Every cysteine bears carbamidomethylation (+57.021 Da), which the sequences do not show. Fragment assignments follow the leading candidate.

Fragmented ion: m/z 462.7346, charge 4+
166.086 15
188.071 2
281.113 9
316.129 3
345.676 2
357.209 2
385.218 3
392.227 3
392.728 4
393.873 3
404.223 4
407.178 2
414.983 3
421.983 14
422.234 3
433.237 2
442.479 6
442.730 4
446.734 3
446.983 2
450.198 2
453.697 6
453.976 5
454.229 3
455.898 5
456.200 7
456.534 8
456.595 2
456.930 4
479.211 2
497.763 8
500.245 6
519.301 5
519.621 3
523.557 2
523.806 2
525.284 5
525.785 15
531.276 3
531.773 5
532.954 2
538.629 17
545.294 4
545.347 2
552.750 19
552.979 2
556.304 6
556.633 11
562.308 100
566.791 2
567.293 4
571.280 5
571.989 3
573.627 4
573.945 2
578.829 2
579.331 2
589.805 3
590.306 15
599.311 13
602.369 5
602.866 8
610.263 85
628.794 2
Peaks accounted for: 497.763 y9^2, 571.280 y10^2 +M[Oxidation], 628.794 y11^2 +D, 573.945 y15^3, 345.676 b6-NH3^2, 454.229 b8-H2O^2, 446.734 precursor-CH4SO^4, 446.983 precursor-CH4SO^4 iso1
What it could be:
- KKTYADM[Oxidation]AGEEVAKKY (35%)
- another sequence or form (65%)

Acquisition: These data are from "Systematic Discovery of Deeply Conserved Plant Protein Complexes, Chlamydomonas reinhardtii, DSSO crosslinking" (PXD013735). The sample was obtained from Chlamydomonas reinhardtii. The sample: run type: fraction series; strain: UTEX 90; material: whole-cell native extract; treatment: DSSO crosslinking (0.5 mM, 1 hour); extract: size exclusion chromatography fraction of native extract; fraction: SEC fraction 6. Peptides were produced with chymotrypsin as the protease. Note that the data were acquired on Orbitrap Fusion Lumos with CID fragmentation.